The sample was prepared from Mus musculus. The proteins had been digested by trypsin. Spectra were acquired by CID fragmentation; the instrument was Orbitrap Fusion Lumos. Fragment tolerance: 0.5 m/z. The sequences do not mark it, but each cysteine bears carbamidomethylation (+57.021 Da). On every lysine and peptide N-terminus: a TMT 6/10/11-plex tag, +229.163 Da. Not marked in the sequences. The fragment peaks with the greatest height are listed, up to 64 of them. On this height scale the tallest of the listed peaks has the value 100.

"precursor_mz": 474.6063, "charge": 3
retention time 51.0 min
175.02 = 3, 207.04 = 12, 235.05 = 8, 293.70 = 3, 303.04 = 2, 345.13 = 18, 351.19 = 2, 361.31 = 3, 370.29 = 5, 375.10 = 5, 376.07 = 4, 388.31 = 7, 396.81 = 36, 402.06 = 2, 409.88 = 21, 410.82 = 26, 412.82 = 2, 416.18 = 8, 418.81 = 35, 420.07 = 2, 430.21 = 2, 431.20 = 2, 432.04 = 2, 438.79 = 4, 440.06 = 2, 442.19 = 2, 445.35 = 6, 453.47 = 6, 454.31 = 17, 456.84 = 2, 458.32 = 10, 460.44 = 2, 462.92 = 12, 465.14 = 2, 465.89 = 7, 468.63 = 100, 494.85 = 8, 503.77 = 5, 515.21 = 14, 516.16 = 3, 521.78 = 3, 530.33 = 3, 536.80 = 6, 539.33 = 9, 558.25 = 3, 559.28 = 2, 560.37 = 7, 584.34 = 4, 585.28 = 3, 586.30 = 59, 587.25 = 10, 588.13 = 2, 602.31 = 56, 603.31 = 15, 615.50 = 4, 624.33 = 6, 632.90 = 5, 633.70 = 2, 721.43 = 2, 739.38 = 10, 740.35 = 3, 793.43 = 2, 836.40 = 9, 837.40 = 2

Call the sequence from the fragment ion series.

Charge 3+ and m/z 474.6063 put the neutral mass of the precursor at 1420.797 Da.

y series from the C-terminal end, starting value H2O + H+ (19.018):
y1 175.02: +156.00 = R
y3 416.18: +241.16 = a gap (could be L/I + Q, in either order)
y4 515.21: +99.03 = V
y5 602.31: +87.10 = S
y6 739.38: +137.07 = H
y7 836.40: +97.02 = P
Delta mass, final y ion to intact peptide (MH+): 585.40 = a gap, left open

b series from the N-terminal end, starting value H+ (1.007):
b1 345.13: +344.12 = D with the terminal +229.16
b2 458.32: +113.19 = L/I
b3 586.30: +127.98 = Q

Combined: DLQPHSV<gap 241.16>R. These steps give only the mass of each gap. L stands for leucine or isoleucine, which have the same mass.

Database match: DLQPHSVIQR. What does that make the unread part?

241.16 Da is IQ, whose residues add up to 241.143.
The whole peptide comes to 1420.799 Da, against 1420.797 measured.

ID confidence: 99%
Ion assignments: y1 = 175.02, b1 = 345.13, y6^2 = 370.29, y7-18^2 = 409.88, b5^2 = 410.82, y3 = 416.18, y7^2 = 418.81, a2 = 430.21, b6^2 = 454.31, b2 = 458.32, prec-18^3 = 468.63, b7-18^2 = 494.85, b7^2 = 503.77, y4 = 515.21, y4 M+1 = 516.16, y9^2 = 539.33, a3 = 558.25, b8^2 = 560.37, y5-18 = 584.34, b3 = 586.30, b3 M+1 = 587.25, y5 = 602.31, y5 M+1 = 603.31, b9^2 = 624.33, y6 = 739.38, y6 M+1 = 740.35, y7 = 836.40, y7 M+1 = 837.40